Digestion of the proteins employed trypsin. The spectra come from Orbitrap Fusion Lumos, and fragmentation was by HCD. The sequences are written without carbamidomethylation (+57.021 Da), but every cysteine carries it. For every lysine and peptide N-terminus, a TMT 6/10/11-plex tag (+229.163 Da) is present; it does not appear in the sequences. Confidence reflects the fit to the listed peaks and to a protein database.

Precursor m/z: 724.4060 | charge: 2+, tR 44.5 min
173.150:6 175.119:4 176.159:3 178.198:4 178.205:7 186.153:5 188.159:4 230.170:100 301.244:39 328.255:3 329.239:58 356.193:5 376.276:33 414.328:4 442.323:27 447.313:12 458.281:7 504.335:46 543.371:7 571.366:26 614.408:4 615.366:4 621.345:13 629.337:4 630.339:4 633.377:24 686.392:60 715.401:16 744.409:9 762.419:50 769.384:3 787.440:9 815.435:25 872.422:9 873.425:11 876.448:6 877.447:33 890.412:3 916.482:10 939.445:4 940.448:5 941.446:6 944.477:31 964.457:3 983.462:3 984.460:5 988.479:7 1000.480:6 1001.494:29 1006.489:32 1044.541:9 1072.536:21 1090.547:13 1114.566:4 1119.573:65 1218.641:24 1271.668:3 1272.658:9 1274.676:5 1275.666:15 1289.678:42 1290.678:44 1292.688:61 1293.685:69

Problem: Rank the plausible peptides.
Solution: VLEDEEGAK
Confidence: almost certain

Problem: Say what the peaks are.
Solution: 376.276 [y1], 447.313 [y2], 504.335 [y3], 633.377 [y4], 762.419 [y5], 877.447 [y6], 1006.489 [y7], 1119.573 [y8], 329.239 [b1], 442.323 [b2], 571.366 [b3], 686.392 [b4], 815.435 [b5], 944.477 [b6], 1001.494 [b7], 1072.536 [b8], 615.366 [y4-H2O], 744.409 [y5-H2O], 988.479 [y7-H2O], 301.244 [a1], 414.328 [a2], 543.371 [a3], 787.440 [a5], 916.482 [a6], 1044.541 [a8], 715.401 [prec-H2O^2], 230.170 [whole tag]

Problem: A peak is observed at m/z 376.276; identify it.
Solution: Ion y1 is the peak at m/z 376.276: the last residue (K), charge 1+.

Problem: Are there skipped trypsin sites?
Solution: It has none.

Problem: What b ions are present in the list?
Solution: b1, b2, b3, b4, b5, b6, b7 and b8.

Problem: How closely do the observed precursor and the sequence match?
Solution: The calculated m/z comes out at 724.4059, for an error of +0.2 ppm.